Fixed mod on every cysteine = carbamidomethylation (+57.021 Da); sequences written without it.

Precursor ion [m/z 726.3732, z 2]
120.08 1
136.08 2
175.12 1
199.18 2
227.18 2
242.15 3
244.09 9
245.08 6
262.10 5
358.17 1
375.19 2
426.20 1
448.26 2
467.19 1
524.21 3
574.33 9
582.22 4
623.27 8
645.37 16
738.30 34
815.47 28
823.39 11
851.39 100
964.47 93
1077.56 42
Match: GVHDDVDIILLQD - 99%
Chemical formula: C63H102N16O23
Calculated mass: 1450.7304 Da
Explained intensity: 83%
Bonds covered: 7 of 12
Organism: Homo sapiens
Precursor neutral mass: 1450.732 Da
Peptide ends: one end was not made by the enzyme
Order taken from the database: G1-D5, Q12-D13
Annotated peaks: 199.18 [II-CO internal], 227.18 [II internal], 242.15 [LQ internal], 244.09 [y2-H2O], 245.08 [y2-NH3], 262.10 [y2], 375.19 [y3], 426.20 [b8(2+)], 467.19 [VHDD internal], 524.21 [b5], 623.27 [b6], 738.30 [b7], 823.39 [a8], 851.39 [b8], 964.47 [b9], 1077.56 [b10]

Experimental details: Source species: Homo sapiens. Sample conditions: clinical group: ovarian cancer metastasis; extract: ECM enrichment, urea solubilization, trypsin digest. The sample was digested using trypsin. Recorded on Q Exactive.